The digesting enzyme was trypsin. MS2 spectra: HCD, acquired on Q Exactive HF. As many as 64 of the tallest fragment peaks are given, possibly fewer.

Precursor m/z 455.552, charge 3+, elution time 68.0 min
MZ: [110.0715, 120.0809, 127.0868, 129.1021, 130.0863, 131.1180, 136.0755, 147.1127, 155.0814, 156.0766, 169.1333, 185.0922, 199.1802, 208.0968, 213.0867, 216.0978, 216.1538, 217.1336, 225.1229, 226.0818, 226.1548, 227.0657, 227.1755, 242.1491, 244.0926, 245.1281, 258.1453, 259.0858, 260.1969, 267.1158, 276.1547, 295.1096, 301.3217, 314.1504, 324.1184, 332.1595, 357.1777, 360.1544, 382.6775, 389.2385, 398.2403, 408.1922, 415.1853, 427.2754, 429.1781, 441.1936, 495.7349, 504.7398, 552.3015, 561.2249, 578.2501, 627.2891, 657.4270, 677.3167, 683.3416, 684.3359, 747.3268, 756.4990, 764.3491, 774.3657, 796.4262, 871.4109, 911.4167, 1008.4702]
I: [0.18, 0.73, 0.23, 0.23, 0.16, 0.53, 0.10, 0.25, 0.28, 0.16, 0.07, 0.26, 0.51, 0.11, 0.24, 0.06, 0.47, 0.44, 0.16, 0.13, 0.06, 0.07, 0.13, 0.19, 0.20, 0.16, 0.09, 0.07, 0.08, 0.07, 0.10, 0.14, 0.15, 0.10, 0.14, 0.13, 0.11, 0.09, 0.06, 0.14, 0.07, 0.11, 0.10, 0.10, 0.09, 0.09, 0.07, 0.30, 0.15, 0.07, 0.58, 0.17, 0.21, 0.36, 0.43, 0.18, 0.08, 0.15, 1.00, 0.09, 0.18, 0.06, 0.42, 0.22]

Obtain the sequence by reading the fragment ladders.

For precursor m/z 455.552 and charge 3+: neutral mass 1363.634 Da.

With water plus a proton (19.018) as the starting point, the y ladder from the C-terminus reads:
y1 156.0766: +137.0588 = H
y2 259.0858: +103.0092 = C
y3 415.1853: +156.0995 = R
y4 578.2501: +163.0648 = Y
y5 677.3167: +99.0666 = V
y6 764.3491: +87.0324 = S
y7 911.4167: +147.0676 = F
y8 1008.4702: +97.0535 = P
Step from the last y ion to MH+: 356.17 = residues not identified by this step

b ladder as read from the N-terminus, with a proton (1.007) as the base:
b2 242.1491: +241.1418 = a gap (could be L/I + Q, in either order)
b3 357.1777: +115.0286 = D

Combined: [gap 241.1418]DPFSVYRCH. These steps give only the mass of each gap.

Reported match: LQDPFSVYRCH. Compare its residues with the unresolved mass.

241.1418 = LQ (calculated 241.143)
Whole peptide: calculated 1363.634 Da, measured 1363.634.

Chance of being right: 0.99
Peaks accounted for: 110.0715 imm H, 120.0809 imm F, 136.0755 imm Y, 156.0766 y_1, 208.0968 y_3++, 225.1229 b_2-NH3, 242.1491 b_2, 259.0858 y_2, 314.1504 int(PFS-H2O), 332.1595 int(PFS), 357.1777 b_3, 360.1544 int(DPF), 382.6775 y_6++, 415.1853 y_3, 495.7349 y_8-H2O++, 504.7398 y_8++, 561.2249 y_4-NH3, 578.2501 y_4, 677.3167 y_5, 747.3268 y_6-NH3, 764.3491 y_6, 911.4167 y_7, 1008.4702 y_8